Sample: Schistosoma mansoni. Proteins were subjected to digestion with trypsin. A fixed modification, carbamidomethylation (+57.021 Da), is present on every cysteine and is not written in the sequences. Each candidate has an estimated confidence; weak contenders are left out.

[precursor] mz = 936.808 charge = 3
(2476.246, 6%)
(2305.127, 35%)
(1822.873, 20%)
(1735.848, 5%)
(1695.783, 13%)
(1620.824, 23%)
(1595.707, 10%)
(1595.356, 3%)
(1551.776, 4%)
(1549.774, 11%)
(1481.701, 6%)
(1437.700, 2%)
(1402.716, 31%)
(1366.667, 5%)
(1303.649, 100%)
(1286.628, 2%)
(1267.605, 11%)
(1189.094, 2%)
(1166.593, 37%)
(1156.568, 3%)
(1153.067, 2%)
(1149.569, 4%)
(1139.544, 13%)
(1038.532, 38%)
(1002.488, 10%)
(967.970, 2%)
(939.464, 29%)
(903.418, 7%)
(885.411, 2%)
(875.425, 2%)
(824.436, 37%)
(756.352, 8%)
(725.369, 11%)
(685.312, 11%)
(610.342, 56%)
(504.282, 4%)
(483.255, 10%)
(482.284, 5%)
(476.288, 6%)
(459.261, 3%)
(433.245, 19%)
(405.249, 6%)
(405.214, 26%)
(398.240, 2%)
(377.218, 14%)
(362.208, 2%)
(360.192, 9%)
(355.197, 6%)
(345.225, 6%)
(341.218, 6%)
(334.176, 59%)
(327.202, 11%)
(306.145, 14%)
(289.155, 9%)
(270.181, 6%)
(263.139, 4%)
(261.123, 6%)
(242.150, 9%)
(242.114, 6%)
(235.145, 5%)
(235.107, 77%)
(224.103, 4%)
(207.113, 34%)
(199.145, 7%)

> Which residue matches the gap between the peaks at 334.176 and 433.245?
Peak-to-peak difference 99.069; matches valine (V), residue mass 99.068.

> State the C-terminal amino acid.
Residue: arginine (R).

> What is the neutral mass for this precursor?
2807.402 Da, found by subtracting 1.00728 from the m/z and multiplying the difference by 3.

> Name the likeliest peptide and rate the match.
AYVVAPSGIQSDAFVHQVDVDQHAVR (confidence 99%)

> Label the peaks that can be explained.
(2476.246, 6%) unknown
(2305.127, 35%) y21
(1822.873, 20%) y16
(1735.848, 5%) y15
(1695.783, 13%) unknown
(1620.824, 23%) y14
(1595.707, 10%) unknown
(1595.356, 3%) unknown
(1551.776, 4%) unknown
(1549.774, 11%) y13
(1481.701, 6%) unknown
(1437.700, 2%) unknown
(1402.716, 31%) y12
(1366.667, 5%) unknown
(1303.649, 100%) y11
(1286.628, 2%) y11-NH3
(1267.605, 11%) unknown
(1189.094, 2%) unknown
(1166.593, 37%) y10
(1156.568, 3%) unknown
(1153.067, 2%) y21(2+)
(1149.569, 4%) y10-NH3
(1139.544, 13%) unknown
(1038.532, 38%) y9
(1002.488, 10%) unknown
(967.970, 2%) unknown
(939.464, 29%) y8
(903.418, 7%) unknown
(885.411, 2%) unknown
(875.425, 2%) unknown
(824.436, 37%) y7
(756.352, 8%) unknown
(725.369, 11%) y6
(685.312, 11%) unknown
(610.342, 56%) y5
(504.282, 4%) b5
(483.255, 10%) int PSGIQ
(482.284, 5%) y4
(476.288, 6%) a5
(459.261, 3%) unknown
(433.245, 19%) b4
(405.249, 6%) a4
(405.214, 26%) unknown
(398.240, 2%) unknown
(377.218, 14%) unknown
(362.208, 2%) int YVV
(360.192, 9%) unknown
(355.197, 6%) int VAPS
(345.225, 6%) y3
(341.218, 6%) unknown
(334.176, 59%) b3
(327.202, 11%) unknown
(306.145, 14%) unknown
(289.155, 9%) unknown
(270.181, 6%) int VVA
(263.139, 4%) int YV
(261.123, 6%) unknown
(242.150, 9%) int IQ
(242.114, 6%) int PSG
(235.145, 5%) int YV-CO
(235.107, 77%) b2
(224.103, 4%) int PSG-H2O
(207.113, 34%) a2
(199.145, 7%) int VV

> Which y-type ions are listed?
y3, y4, y5, y6, y7, y8, y9, y10, y11, y12, y13, y14, y15, y16 and y21.

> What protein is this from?
Filamin (A0A5K4E8T7), residues 2344 to 2369 (other genes whose proteins hold it: 3).

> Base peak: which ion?
The peak at m/z 1303.649 belongs to y11, i.e. the last 11 residues (HQVDVDQHAVR), charge 1+.